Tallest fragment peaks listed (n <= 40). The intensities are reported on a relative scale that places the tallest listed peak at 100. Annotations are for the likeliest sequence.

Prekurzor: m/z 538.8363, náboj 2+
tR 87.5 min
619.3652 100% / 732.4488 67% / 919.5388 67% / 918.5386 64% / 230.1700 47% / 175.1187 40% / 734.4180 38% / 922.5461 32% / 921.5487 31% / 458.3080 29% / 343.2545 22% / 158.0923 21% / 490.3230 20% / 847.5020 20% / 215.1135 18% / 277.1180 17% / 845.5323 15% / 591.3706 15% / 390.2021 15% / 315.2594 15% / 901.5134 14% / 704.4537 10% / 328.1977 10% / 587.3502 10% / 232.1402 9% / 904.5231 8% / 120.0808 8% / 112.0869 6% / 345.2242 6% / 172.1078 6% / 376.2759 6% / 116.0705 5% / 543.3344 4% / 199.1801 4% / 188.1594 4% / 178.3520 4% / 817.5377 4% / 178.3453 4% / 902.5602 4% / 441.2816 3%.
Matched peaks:
b(3) 619.37
b(4) 732.45
cleaved tag 230.17
y(1) 175.12
y(6) 734.42
y(4) 458.31
b(1) 343.25
y(1)-NH3 158.09
b(2) 490.32
y(2)-NH3 215.11
internal FE 277.12
b(5) 845.53
a(3) 591.37
internal FEL 390.20
a(1) 315.26
a(4) 704.45
y(3)-NH3 328.20
y(5) 587.35
y(2) 232.14
imm. F 120.08
imm. R-NH3 112.09
y(3) 345.22
a(5) 817.54
b(6) 902.56
y(4)-NH3 441.28
Proposed sequence: [+229.1629]-LFELLGR
Confidence: 99%
Mods: a TMT 6/10/11-plex tag on the N-terminus; Theoretical neutral mass: 1075.6593 Da; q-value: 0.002; Source protein: Actin nucleation-promoting factor WAS (Was, P70315); Taxon: Mus musculus; Observed mass: 1075.658 Da

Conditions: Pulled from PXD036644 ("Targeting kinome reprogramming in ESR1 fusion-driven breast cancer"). The study covers Homo sapiens and Mus musculus. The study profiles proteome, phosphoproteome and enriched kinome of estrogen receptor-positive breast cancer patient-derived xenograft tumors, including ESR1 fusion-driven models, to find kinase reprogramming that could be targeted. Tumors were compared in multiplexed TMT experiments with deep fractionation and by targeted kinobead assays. Experimental condition: material: patient-derived xenograft tumor; clinical group: ER-positive breast cancer; fraction: 04. Enzyme used for proteolysis: trypsin. Data were collected with HCD fragmentation on LTQ Orbitrap.